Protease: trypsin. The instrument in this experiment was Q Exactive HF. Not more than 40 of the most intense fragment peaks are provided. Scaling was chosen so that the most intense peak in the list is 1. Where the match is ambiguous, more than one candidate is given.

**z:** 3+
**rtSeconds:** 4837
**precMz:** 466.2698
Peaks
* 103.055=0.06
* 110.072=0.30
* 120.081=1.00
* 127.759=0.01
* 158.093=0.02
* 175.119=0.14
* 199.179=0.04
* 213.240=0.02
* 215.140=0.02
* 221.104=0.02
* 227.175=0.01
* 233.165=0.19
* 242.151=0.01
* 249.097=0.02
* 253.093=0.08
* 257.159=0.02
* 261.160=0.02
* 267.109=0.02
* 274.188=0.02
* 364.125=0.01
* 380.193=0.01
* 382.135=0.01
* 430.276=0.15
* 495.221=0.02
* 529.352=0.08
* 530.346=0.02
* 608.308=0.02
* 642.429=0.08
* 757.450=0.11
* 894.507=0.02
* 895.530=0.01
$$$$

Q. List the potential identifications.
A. FLLEHDLVGVVR
Probability correct: 99%
Alternative assignments: none

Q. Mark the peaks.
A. y1 at 175.119, y2 at 274.188, y4 at 430.276, y5 at 529.352, y6 at 642.429, y7 at 757.450, y8 at 894.507, b2 at 261.160, y1-NH3 at 158.093, y2-NH3 at 257.159, a2 at 233.165, int. LL-CO at 199.179, int. LL at 227.175, int. EH-H2O at 249.097, int. HD at 253.093, int. EH at 267.109, int. EHD-H2O at 364.125, int. LEH at 380.193, int. EHD at 382.135, int. LEHD at 495.221, immonium H at 110.072, immonium F at 120.081

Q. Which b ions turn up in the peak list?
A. b2.